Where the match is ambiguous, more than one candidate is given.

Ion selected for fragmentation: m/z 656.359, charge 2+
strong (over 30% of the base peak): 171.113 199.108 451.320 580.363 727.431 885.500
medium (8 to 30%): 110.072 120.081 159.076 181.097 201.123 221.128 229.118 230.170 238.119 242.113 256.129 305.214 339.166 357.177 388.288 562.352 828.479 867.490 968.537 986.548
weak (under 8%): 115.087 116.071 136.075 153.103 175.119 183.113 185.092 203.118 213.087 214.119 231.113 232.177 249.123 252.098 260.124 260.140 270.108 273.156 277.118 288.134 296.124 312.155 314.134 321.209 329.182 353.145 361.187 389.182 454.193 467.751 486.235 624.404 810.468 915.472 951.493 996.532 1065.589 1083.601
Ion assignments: 451.320 y1, 580.363 y2, 727.431 y3, 828.479 y4, 885.500 y5, 986.548 y6, 1083.601 y7, 229.118 b2, 562.352 y2-H2O, 810.468 y4-H2O, 867.490 y5-H2O, 968.537 y6-H2O, 1065.589 y7-H2O, 201.123 a2, 159.076 internal-TG, 171.113 internal-PT-CO, 181.097 internal-PT-H2O, 185.092 internal-DP-CO, 199.108 internal-PT, 213.087 internal-DP, 221.128 internal-TF-CO, 231.113 internal-TF-H2O, 238.119 internal-PTG-H2O, 242.113 internal-TGT-H2O, 249.123 internal-TF, 256.129 internal-PTG, 260.124 internal-TGT, 277.118 internal-FE, 296.124 internal-DPT-H2O, 314.134 internal-DPT, 357.177 internal-PTGT, 120.081 imm. F, 305.214 cleaved tag
Best match: LDPTGTFEK[TMTpro]
Posterior probability: 0.99
Also possible: n/a
Mods: a TMTpro tag on K9; Theoretical neutral mass: 1310.7043 Da; Explained intensity: 80%; Backbone bonds with an ion: 7 of 8; Protein match: 2,4-dienoyl-CoA reductase [(3E)-enoyl-CoA-producing], mitochondrial (DECR1, Q16698); Residues: 252-260

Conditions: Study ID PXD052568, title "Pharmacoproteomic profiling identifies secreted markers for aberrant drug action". The biological material was derived from Homo sapiens. Secretome or cell samples prepared by SP3 with trypsin/LysC digestion, TMT or TMTpro labelling, and high-pH reversed-phase fractionation. Nano-LC C18 (50 cm) separation, data-dependent HCD on Q Exactive or Orbitrap Fusion Lumos. Recorded for this sample: strain: HepaRG. Enzymatic digestion was performed using trypsin.